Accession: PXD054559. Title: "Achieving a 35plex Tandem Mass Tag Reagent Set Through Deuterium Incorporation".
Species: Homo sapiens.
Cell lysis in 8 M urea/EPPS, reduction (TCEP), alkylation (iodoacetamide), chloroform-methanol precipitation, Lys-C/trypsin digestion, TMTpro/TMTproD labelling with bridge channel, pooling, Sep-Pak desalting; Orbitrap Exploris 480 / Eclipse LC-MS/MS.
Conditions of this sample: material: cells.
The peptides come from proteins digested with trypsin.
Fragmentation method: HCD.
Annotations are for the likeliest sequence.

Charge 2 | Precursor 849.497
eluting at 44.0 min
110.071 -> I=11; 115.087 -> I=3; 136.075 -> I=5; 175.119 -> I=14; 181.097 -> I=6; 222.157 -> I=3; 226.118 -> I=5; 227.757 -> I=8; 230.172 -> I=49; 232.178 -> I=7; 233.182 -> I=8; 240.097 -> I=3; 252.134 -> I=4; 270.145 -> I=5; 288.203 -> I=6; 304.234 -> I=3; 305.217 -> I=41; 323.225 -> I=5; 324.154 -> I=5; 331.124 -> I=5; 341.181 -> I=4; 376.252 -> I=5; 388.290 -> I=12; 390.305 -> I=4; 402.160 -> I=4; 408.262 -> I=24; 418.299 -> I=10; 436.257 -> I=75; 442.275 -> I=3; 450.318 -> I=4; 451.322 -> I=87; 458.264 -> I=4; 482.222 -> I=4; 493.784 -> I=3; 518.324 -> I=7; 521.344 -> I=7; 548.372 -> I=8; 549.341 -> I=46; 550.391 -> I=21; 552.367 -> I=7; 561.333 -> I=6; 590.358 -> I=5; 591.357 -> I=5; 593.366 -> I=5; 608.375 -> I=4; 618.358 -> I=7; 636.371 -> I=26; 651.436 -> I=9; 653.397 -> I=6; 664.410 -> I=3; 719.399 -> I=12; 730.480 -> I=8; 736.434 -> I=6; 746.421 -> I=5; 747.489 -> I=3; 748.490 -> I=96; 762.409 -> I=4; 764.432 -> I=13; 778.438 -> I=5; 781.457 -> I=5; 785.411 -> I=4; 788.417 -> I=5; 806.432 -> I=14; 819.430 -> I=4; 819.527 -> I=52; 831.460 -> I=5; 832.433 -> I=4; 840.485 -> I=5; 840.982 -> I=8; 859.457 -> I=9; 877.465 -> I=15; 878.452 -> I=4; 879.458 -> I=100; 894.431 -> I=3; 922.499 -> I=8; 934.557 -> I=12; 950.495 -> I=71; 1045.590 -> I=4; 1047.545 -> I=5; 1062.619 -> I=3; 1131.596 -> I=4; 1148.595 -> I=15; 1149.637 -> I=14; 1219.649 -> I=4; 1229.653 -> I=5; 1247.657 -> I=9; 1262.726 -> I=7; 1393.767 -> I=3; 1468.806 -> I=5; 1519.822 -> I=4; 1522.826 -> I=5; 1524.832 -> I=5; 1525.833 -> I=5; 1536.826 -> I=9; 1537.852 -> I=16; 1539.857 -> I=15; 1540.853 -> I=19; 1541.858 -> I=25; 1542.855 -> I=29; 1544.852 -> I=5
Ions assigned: 252.134 [internal APT-H2O], 270.145 [internal APT], 305.217 [intact tag], 331.124 [internal SQD], 402.160 [internal SQDA], 408.262 [a1], 436.257 [b1], 451.322 [y1], 521.344 [a2], 549.341 [b2], 550.391 [y2], 608.375 [a3], 618.358 [b3-H2O], 636.371 [b3], 651.436 [y3], 730.480 [y4-H2O], 736.434 [a4], 746.421 [b4-H2O], 748.490 [y4], 764.432 [b4], 819.527 [y5], 840.485 [precursor-H2O++], 840.982 [precursor-NH3++], 879.458 [b5], 922.499 [a6], 934.557 [y6], 950.495 [b6], 1045.590 [y7-NH3], 1047.545 [b7], 1062.619 [y7], 1148.595 [b8], 1149.637 [y8], 1229.653 [b9-H2O], 1247.657 [b9], 1262.726 [y9]
First choice: (+304.21)-MLSQDAPTVK(+304.21) (good)
Modified residues: a TMTpro tag on the N-terminus and a TMTpro tag on K10 | Elemental formula: C62[13C]14H130N14[15N]4O22S | Monoisotopic mass: 1696.9679 Da | Intensity explained: 62% | Bond coverage: 9 of 9 | Protein match: Nibrin (NBN, O60934) | Residues: 395-404 | Taxon: Homo sapiens | Measured neutral mass: 1696.979 Da | Residues whose order the peaks leave open: none